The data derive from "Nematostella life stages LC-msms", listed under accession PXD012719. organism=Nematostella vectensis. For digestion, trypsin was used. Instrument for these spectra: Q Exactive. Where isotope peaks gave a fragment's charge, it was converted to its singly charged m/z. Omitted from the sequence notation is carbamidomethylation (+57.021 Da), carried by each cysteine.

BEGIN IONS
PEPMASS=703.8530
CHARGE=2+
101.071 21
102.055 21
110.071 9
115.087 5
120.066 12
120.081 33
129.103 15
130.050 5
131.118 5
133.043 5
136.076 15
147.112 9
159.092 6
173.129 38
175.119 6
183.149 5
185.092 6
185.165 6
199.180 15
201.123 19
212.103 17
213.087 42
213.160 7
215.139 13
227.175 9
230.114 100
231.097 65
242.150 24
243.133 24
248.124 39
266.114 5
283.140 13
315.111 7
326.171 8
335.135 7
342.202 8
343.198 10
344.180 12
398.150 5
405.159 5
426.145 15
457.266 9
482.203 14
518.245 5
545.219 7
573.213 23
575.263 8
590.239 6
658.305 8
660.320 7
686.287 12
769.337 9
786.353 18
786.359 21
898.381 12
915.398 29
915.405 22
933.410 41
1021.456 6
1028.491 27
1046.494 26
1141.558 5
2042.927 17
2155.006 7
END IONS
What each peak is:
101.071 a1
102.055 y1-H2O
120.066 y1
120.081 F immonium
133.043 C(cam) immonium
199.180 internal LI-CO
215.139 internal LT
227.175 internal LI
230.114 y2-H2O
231.097 y2-NH3
242.150 internal IQ
243.133 internal EL
248.124 y2
266.114 b3-NH3
283.140 b3
315.111 internal GPC
343.198 y3-H2O
344.180 y3-NH3
405.159 internal PCF
426.145 b4-NH3
457.266 y4-NH3
518.245 internal PCFL
573.213 b5-NH3
590.239 b5
786.359 b7-H2O
915.405 b8-H2O
933.410 b8
1028.491 b9-H2O
1046.494 b9
1141.558 b10-H2O
Peptide: QGPCFLTELIQT (confidence 99%)
Modifications: only the fixed ones
Formula: C62H99N15O20S
Matched intensity: 61%
Backbone bonds with an ion: 6 of 11
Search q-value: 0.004
From protein: Vitellogenin (NEMVEDRAFT_v1g205229, A7S177)
Taxon: Nematostella vectensis
Precursor neutral mass: 1405.691 Da
Order not shown by the fragments: Q1-P3, C4-F5, L6-E8